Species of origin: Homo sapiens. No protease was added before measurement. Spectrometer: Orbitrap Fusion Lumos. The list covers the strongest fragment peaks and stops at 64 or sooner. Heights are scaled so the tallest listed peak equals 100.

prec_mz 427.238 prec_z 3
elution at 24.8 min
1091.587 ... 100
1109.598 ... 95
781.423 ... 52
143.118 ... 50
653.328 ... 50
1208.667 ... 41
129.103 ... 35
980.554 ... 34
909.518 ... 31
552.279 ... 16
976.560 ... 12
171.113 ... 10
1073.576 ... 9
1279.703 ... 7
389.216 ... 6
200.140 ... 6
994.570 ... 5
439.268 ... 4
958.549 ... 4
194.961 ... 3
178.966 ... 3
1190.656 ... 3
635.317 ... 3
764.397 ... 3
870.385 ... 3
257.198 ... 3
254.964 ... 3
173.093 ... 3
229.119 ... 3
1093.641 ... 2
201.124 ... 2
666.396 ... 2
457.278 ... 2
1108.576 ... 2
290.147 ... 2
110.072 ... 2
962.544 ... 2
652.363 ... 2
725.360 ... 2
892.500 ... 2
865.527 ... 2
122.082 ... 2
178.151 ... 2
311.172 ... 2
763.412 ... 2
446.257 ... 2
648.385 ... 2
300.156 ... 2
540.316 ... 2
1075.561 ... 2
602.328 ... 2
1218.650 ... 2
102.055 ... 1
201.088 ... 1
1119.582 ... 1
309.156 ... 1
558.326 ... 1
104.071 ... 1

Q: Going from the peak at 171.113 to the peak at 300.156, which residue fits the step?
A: Between the peaks lies a gap of 129.043, matching glutamate (E), for which the residue mass is 129.043.

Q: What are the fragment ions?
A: 290.147: y_2; 389.216: y_3; 552.279: y_4; 653.328: y_5; 781.423: y_6; 909.518: y_7; 980.554: y_8; 1109.598: y_9; 1208.667: y_10; 171.113: b_2; 300.156: b_3; 635.317: y_5-18; 763.412: y_6-18; 764.397: y_6-17; 962.544: y_8-18; 1091.587: y_9-18; 1190.656: y_10-18; 143.118: a_2; 1279.703: prec; 173.093: internal-EA-28; 200.140: internal-AK; 201.088: internal-EA; 201.124: internal-VE-28; 229.119: internal-VE; 257.198: internal-KK; 457.278: internal-EAKK; 102.055: imm(E)

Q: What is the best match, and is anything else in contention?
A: AVEAKKTYVRD
Reliability: 0.99
Other contenders: -